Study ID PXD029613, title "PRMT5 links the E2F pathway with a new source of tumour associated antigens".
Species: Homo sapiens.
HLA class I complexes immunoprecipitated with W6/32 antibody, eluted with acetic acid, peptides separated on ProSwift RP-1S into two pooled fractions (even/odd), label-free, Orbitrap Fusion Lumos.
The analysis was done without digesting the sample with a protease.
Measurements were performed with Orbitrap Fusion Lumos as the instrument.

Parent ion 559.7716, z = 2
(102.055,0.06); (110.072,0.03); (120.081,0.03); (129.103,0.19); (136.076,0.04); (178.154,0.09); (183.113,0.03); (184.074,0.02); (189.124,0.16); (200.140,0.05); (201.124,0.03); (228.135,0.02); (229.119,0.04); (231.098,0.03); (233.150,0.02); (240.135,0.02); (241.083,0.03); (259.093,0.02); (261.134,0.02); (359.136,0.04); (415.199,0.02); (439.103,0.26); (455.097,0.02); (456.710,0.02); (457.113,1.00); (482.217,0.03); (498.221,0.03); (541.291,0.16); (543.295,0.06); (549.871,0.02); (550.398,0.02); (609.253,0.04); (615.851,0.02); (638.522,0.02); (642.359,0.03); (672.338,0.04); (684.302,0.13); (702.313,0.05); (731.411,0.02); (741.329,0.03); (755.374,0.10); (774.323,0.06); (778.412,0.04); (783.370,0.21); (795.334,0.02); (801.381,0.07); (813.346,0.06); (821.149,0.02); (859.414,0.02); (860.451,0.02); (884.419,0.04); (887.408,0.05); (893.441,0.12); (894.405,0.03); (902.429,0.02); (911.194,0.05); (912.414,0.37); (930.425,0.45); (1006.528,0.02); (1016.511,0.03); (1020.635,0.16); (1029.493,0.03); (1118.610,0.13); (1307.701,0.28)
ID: EEEKWVEVA (confidence 99%)
Mods: none
Formula: C50H75N11O18
Calculated mass: 1117.5292 Da
Precursor mass error: -0.5 ppm
Explained intensity: 34%
Protein match: Actin-binding protein IPP (IPP, Q9Y573)
Species: Homo sapiens
Annotation: {"102.055": "a1", "189.124": "y2", "231.098": "a2", "241.083": "b2-H2O", "259.093": "b2", "415.199": "int. WVE", "456.710": "b7-H2O^2", "498.221": "b4-H2O", "543.295": "int. EKWV", "684.302": "b5-H2O", "702.313": "b5", "731.411": "y6", "783.370": "b6-H2O", "801.381": "b6", "860.451": "y7", "902.429": "a7", "912.414": "b7-H2O", "930.425": "b7", "1029.493": "b8"}